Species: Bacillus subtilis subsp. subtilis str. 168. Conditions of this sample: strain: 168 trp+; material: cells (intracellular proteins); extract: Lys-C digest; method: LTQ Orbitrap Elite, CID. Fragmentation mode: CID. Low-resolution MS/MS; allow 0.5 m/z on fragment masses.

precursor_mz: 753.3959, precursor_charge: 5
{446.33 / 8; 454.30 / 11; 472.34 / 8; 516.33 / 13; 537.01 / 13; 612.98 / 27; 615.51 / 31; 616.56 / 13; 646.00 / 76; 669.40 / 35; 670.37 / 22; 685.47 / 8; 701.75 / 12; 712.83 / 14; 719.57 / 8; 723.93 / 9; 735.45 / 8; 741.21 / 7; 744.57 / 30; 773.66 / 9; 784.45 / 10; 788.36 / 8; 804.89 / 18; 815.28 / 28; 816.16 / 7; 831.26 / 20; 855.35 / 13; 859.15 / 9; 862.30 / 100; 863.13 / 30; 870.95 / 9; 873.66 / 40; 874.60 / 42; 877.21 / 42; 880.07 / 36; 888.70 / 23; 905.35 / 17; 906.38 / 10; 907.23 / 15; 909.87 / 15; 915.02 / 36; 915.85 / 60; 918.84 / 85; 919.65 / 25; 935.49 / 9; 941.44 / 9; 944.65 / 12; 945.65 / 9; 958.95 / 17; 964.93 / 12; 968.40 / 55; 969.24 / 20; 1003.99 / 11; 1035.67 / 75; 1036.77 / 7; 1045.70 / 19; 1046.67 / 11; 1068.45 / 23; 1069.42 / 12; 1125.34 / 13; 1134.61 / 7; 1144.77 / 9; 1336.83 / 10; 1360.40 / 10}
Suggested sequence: LN[Deamidated]GGAMRVPTPNVSLVDLVAELNQEVTAEEVNAALK, probability 0.55; LNGGAMRVPTPN[Deamidated]VSLVDLVAELNQEVTAEEVNAALK, probability 0.10
The peaks do not settle the modification site.
Neutral mass: 3761.943 Da
Identified fragments under the best match:
516.33 y(5)+
615.51 y(6)+
616.56 y(6)+ isotope
701.75 y(13)++ or b(7)+
744.57 y(7)+
804.89 b(16)++
815.28 y(15)++
862.30 b(17)++
873.66 y(8)+
915.02 y(17)++
918.84 b(18)++
944.65 y(9)+
964.93 y(18)++
968.40 b(19)++
1003.99 b(20)++
1045.70 y(10)+
1046.67 y(10)+ isotope
1068.45 b(21)++
1144.77 y(11)+